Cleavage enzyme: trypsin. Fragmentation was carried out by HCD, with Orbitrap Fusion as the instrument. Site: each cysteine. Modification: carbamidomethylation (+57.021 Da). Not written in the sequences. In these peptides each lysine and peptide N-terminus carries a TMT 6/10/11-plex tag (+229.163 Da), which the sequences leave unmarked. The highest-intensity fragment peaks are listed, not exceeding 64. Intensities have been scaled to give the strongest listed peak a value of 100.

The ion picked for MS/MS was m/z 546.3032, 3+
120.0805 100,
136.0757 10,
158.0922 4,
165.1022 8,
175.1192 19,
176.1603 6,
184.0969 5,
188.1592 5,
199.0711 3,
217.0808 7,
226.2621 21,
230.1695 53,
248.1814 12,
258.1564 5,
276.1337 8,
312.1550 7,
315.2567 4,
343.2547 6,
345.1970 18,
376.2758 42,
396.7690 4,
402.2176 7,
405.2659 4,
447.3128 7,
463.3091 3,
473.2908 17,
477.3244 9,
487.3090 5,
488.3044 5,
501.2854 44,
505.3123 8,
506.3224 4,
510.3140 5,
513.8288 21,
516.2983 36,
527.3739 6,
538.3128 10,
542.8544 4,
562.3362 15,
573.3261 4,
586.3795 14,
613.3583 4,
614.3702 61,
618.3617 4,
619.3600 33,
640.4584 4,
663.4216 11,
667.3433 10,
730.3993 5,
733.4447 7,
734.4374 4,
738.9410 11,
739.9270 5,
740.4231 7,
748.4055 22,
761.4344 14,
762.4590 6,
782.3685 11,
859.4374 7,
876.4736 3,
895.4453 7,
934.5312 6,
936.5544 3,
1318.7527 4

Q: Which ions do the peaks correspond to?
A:
* 376.28 = y(1)+
* 505.31 = y(2)+
* 562.34 = y(3)+
* 619.36 = y(4)+
* 748.41 = y(5)+
* 345.20 = b(1)+
* 402.22 = b(2)+
* 501.29 = b(3)+
* 614.37 = b(4)+
* 761.43 = b(5)+
* 487.31 = y(2)-H2O+
* 730.40 = y(5)-H2O+
* 859.44 = y(6)-NH3+
* 473.29 = a(3)+
* 586.38 = a(4)+
* 733.44 = a(5)+
* 276.13 = internal FQ
* 120.08 = F immonium
* 230.17 = intact tag

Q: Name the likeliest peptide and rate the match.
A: N[+0.9840]GVIFQEGGEK [99%]

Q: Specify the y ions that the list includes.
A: y1, y2, y3, y4 and y5.

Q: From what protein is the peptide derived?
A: THO complex subunit 2 (THOC2, Q8NI27), residues 751 to 761.

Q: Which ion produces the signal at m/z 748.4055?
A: The annotation at m/z 748.4055 is y(5)+, which stands for the last 5 residues (EGGEK), charge 1+.